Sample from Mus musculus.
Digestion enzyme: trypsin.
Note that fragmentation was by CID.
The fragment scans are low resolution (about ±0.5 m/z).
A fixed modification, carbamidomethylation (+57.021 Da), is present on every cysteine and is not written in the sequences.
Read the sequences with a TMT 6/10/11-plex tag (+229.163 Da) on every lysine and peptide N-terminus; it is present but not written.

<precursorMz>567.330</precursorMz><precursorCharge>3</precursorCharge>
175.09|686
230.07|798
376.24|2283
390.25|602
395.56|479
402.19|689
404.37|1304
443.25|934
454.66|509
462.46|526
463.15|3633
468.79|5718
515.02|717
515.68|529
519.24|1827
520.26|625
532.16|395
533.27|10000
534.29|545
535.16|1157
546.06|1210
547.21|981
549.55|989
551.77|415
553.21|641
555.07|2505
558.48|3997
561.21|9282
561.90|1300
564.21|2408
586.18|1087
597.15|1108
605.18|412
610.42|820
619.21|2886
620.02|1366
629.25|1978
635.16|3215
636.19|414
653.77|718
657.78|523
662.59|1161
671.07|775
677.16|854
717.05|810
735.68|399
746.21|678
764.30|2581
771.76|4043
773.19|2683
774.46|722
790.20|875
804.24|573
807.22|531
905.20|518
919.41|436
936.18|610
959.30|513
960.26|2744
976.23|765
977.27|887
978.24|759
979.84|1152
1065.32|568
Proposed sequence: RGPPGLEEATSK
Reliability: 0.99
Formula: C68[13C]8H128N18[15N]2O23
Matched intensity: 53%
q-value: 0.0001
Protein: Ubiquitin carboxyl-terminal hydrolase 19 (Usp19, Q3UJD6)
Location: 12-23
Taxon: Mus musculus
Matched peaks:
175.09|686 ?
230.07|798 ?
376.24|2283 y_1
390.25|602 ?
395.56|479 ?
402.19|689 ?
404.37|1304 b_6(2+)
443.25|934 b_2
454.66|509 ?
462.46|526 ?
463.15|3633 y_2
468.79|5718 b_7(2+)
515.02|717 ?
515.68|529 ?
519.24|1827 ?
520.26|625 ?
532.16|395 y_8(2+)
533.27|10000 b_8(2+)
534.29|545 ?
535.16|1157 ?
546.06|1210 ?
547.21|981 ?
549.55|989 ?
551.77|415 ?
553.21|641 ?
555.07|2505 ?
558.48|3997 ?
561.21|9282 precursor-H2O(3+)
561.90|1300 ?
564.21|2408 y_3
586.18|1087 ?
597.15|1108 ?
605.18|412 ?
610.42|820 b_10-H2O(2+)
619.21|2886 b_10(2+) or b_4-H2O
620.02|1366 ?
629.25|1978 y_10(2+)
635.16|3215 y_4
636.19|414 y_4 13C
653.77|718 b_11-H2O(2+)
657.78|523 y_11(2+)
662.59|1161 b_11(2+)
671.07|775 ?
677.16|854 ?
717.05|810 ?
735.68|399 ?
746.21|678 y_5-H2O
764.30|2581 y_5
771.76|4043 ?
773.19|2683 ?
774.46|722 ?
790.20|875 ?
804.24|573 ?
807.22|531 ?
905.20|518 ?
919.41|436 b_7-NH3
936.18|610 ?
959.30|513 ?
960.26|2744 ?
976.23|765 ?
977.27|887 ?
978.24|759 ?
979.84|1152 ?
1065.32|568 b_8